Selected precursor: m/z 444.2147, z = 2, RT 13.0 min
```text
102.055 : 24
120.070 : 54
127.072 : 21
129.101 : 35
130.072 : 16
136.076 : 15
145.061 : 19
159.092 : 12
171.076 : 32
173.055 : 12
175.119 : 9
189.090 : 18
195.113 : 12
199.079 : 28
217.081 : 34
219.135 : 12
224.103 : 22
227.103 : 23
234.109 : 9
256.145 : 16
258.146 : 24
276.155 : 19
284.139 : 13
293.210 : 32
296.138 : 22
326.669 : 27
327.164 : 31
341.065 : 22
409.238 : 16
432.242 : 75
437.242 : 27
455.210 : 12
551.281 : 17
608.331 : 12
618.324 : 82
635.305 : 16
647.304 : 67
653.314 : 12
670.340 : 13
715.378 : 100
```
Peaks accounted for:
mz,ion
276.155,y2+ +EK
432.242,y4+ +GV
618.324,y5+ +W
715.378,y6+ +P
173.055,b2+ +DG
129.101,y1-H2O+
258.146,y2-H2O+
145.061,a2+
102.055,imm. E
159.092,imm. W
Interpretation: DGPWGVEK - high
Modified residues: none
Theoretical neutral mass: 886.4185 Da
Mass error: -4.1 ppm
Bonds covered: 4 of 7

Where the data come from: Cleaved with trypsin.